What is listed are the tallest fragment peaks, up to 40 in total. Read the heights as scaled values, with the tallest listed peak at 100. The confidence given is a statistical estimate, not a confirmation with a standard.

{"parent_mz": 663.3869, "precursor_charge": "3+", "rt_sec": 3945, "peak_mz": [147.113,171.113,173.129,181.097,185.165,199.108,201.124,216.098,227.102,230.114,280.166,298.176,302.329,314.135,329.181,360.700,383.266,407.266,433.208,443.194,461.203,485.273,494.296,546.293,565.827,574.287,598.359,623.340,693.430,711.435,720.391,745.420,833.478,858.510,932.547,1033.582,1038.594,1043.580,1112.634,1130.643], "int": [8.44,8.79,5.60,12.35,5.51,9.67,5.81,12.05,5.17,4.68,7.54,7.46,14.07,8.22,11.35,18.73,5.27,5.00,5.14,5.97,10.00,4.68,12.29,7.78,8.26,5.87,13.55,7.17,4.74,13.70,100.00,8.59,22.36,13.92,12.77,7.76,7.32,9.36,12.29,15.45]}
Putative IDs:
#1 VGISQILFPTVIPESFLK 0.99
Mods: none | Molecular formula: C96H154N20O25 | Error: -0.3 ppm | Bonds covered: 12 of 17 | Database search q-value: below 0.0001 | Precursor neutral mass: 1987.139 Da
Assigned peaks:
720.391,y6
833.478,y7
360.700,y6^2
1130.643,y10
858.510,b8
711.435,b7
598.359,b6
932.547,y8
181.097,internal PT-18
1112.634,y10-18
494.296,y4
216.098,internal SQ
329.181,internal ISQ
461.203,internal PESF
199.108,internal PT
171.113,internal GI
147.113,y1
565.827,y10^2
314.135,internal PES
1033.582,y9
280.166,internal PTV-18
298.176,internal PTV
1038.594,b10-18
623.340,y5
574.287,internal PESFL
201.124,internal IS
173.129,internal IS-28
227.102,internal PE
407.266,y3
693.430,b7-18
485.273,b5

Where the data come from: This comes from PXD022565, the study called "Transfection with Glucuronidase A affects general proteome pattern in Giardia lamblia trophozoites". This one is from Giardia duodenalis assemblage B. Recorded for this sample: strain: WBC6; material: trophozoites; genotype: wild type (untransfected); medium: modified TYI-S-33. Digest: trypsin. Acquisition: HCD on Q Exactive HF.